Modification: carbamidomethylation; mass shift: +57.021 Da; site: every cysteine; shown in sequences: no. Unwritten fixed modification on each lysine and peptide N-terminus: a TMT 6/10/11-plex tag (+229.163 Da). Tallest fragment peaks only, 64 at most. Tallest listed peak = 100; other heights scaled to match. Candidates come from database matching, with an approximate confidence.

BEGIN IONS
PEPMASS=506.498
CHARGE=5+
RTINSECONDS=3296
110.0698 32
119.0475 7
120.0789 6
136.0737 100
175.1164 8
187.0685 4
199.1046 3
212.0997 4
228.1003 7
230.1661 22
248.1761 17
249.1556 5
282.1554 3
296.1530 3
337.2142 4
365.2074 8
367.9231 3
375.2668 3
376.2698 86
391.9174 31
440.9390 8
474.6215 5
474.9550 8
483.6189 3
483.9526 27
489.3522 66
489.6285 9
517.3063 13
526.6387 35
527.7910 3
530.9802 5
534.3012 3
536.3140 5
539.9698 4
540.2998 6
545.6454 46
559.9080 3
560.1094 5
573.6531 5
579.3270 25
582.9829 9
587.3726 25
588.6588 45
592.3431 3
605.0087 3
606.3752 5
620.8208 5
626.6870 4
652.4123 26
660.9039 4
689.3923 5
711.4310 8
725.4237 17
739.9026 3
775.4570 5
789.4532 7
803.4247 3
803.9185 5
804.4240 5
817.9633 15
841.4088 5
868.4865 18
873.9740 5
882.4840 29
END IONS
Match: KKNDFEQGELYLK
Certainty: very high, 99%
Competing matches: none
PTMs: only the fixed ones
Calculated mass: 2527.4821 Da
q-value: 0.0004
Organism: Mus musculus
Order not fixed by the main ion series: K1-D4
Annotation:
* 376.2698 = y1
* 489.3522 = y2
* 652.4123 = y3
* 587.3726 = b4^2
* 391.9174 = b4^3
* 660.9039 = b5^2
* 440.9390 = b5^3
* 725.4237 = b6^2
* 483.9526 = b6^3
* 789.4532 = b7^2
* 526.6387 = b7^3
* 817.9633 = b8^2
* 545.6454 = b8^3
* 882.4840 = b9^2
* 588.6588 = b9^3
* 873.9740 = b9-17^2
* 187.0685 = internal-GE
* 120.0789 = immonium F
* 136.0737 = immonium Y
* 230.1661 = whole tag

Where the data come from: The biological source of the sample is Mus musculus. Recorded for this sample: run type: fraction series; material: striatum; mixed conditions: vehicle + L-dopa and sitagliptin + L-dopa; fraction: fraction 11. Peptides were generated by digestion with trypsin. These are HCD spectra acquired on Orbitrap Exploris 240.